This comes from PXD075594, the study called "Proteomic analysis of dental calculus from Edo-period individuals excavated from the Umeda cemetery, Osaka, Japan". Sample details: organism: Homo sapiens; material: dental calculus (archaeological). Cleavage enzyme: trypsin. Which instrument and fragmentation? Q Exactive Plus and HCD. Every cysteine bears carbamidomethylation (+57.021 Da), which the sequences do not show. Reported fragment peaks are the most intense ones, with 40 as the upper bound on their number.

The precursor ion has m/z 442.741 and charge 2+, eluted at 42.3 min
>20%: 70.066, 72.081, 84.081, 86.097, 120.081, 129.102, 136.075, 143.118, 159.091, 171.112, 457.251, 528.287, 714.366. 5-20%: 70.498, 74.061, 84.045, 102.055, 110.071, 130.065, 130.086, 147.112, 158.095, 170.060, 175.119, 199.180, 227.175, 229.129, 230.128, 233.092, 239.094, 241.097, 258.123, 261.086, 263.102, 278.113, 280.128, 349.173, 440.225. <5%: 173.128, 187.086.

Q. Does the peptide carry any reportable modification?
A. No, there is none to report.

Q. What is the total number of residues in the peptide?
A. It has 8 residues.

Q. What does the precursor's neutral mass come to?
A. 883.467 Da. Working: subtract the proton mass 1.00728 from the m/z, then multiply by 2.

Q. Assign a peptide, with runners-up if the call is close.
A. AVWAPNAR - confident, 98%

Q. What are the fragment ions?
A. 143.118 a2 | 72.081 immonium V | 457.251 y4 | 159.091 immonium W | 714.366 y6 | 528.287 y5 | 171.112 b2 | 70.066 immonium P | 230.128 int. WA-28 | 175.119 y1 | 229.129 y4^2+ | 349.173 y6-17^2+ | 440.225 y4-17 | 258.123 int. WA

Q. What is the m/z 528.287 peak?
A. That's y5 at m/z 528.287, in other words the last 5 residues (APNAR), charge 1+.

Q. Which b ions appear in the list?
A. b2.